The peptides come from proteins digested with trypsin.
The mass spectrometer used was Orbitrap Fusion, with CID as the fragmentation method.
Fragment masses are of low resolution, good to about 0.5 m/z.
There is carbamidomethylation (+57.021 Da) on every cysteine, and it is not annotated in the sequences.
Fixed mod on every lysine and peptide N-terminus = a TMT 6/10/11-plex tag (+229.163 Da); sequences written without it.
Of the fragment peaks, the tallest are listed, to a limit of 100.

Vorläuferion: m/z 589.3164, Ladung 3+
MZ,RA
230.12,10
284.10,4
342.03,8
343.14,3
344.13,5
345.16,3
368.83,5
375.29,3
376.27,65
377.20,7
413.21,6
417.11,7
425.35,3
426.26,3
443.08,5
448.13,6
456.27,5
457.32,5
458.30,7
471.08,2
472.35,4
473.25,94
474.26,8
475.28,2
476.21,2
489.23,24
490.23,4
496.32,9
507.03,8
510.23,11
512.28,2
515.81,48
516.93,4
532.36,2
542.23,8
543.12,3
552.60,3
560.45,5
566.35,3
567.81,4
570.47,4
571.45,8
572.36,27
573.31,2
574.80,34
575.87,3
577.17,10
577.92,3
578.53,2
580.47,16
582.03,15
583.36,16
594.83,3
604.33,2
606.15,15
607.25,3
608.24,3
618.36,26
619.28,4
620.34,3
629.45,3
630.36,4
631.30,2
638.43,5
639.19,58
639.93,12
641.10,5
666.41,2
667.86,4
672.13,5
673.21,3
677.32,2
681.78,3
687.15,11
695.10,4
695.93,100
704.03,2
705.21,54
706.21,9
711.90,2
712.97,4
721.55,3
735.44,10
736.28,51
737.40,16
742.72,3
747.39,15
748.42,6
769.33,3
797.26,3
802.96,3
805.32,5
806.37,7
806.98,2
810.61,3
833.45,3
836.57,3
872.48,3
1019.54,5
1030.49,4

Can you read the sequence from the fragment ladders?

A neutral mass of 1764.927 Da follows from the precursor at m/z 589.3164 with charge 3+.

Beginning at water plus a proton (19.018), read the y ions from the C-terminus:
y1 376.27: +357.25 = K(+229.16)
y2 489.23: +112.96 = L/I
y3 618.36: +129.13 = E
y4 747.39: +129.03 = E
y6 1030.49: +283.10 = possibly P + W
Step from the last y ion to MH+: 735.44 = a stretch of undetermined residues

b ions, from the N-terminus, starting at a proton (1.007):
b? 736.28: +735.27 = a stretch of undetermined residues
b? 833.45: +97.17 = P
b? 1019.54: +186.09 = W

That gives (735.27 Da)PWEELK; these steps do not settle the rest. L = Leu or Ile.

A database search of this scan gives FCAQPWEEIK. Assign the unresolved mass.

735.27: (+229.16)-FC(+57.02)AQ, 735.358 by calculation
Its calculated mass is 1764.927 Da, and the precursor gives 1764.927.

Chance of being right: 99%
Peak assignments: y1 376.27 | y2 489.23 | y2 isotope 490.23 | b6²⁺ 510.23 | y6²⁺ 515.81 | b7²⁺ 574.80 | parent-H2O³⁺ 583.36 | y3 618.36 | y3 isotope 619.28 | b8²⁺ 639.19 | b9²⁺ 695.93 | b4 736.28 | b4 isotope 737.40 | y4 747.39 | y4 isotope 748.42 | b5 833.45 | b6 1019.54 | y6 1030.49